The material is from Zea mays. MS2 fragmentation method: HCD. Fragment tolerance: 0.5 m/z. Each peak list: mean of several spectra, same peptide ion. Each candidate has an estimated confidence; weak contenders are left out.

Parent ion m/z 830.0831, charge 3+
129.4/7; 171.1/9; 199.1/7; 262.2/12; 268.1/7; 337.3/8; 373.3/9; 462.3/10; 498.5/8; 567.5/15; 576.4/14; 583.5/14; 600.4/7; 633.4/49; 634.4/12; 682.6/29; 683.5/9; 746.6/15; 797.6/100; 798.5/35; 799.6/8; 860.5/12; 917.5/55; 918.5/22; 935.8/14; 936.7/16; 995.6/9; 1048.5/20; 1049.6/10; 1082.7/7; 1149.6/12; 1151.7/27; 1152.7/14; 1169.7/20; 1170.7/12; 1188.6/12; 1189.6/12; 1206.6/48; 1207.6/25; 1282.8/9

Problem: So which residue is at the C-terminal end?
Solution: K (lysine).

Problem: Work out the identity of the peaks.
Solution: 262.2 (y2 +DK), 462.3 (y4 +AE), 576.4 (y5 +N), 633.4 (y6 +G), 746.6 (y7 +I), 860.5 (y8 +N), 917.5 (y9 +G), 1048.5 (y10 +M), 1149.6 (y11 +T), 1206.6 (y12 +G), 583.5 (b5), 682.6 (b6 +V), 797.6 (b7 +D), 995.6 (b9 +PT), 498.5 (b9++), 1082.7 (b10 +S), 1169.7 (b11 +S), 1282.8 (b12 +I), 129.4 (y1-H2O), 373.3 (y3-H2O), 1189.6 (y12-NH3), 1151.7 (b11-H2O), 634.4 (y6 iso1), 683.5 (b6 iso1), 798.5 (b7 iso1), 918.5 (y9 iso1), 1170.7 (b11 iso1), 1207.6 (y12 iso1)

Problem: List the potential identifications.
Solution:
* IRELAVDPTSSIGTMGNIGNAEDK - 99%

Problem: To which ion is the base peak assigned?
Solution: The peak at m/z 797.6 is assigned to b7, which represents the first 7 residues (IRELAVD), charge 1+.

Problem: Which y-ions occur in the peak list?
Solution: y2, y4, y5, y6, y7, y8, y9, y10, y11 and y12.